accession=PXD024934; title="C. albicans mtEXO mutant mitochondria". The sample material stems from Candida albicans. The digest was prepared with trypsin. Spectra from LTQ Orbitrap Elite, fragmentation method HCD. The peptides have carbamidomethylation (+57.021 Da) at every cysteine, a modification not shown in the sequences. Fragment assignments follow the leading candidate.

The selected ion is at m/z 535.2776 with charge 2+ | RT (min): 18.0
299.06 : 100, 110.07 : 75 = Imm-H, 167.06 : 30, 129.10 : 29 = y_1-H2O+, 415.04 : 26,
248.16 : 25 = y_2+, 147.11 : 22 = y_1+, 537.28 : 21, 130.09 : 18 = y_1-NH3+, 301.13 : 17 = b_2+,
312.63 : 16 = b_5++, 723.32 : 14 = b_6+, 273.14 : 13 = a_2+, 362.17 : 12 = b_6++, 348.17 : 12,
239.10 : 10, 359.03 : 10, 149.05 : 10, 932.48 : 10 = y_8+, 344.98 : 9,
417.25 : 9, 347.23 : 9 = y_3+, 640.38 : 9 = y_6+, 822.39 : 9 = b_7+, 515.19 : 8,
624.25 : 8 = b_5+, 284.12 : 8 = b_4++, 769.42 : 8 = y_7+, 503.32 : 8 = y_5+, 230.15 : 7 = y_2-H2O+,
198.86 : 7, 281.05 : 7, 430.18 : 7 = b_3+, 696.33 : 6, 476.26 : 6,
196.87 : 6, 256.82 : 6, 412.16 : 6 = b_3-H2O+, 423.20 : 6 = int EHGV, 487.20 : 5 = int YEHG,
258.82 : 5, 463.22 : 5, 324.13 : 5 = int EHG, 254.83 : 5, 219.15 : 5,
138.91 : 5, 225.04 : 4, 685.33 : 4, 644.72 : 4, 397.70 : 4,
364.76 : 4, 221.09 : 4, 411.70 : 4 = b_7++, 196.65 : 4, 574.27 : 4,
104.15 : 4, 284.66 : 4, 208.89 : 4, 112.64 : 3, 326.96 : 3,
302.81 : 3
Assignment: HYEHGVVTK
Probability: 99%
Chemical formula: C48H72N14O14; Monoisotopic mass: 1068.5352 Da; Explained intensity: 49%; Cleavages seen: 8 of 8; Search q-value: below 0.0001; Precursor neutral mass: 1068.541 Da; Order not shown by the fragments: none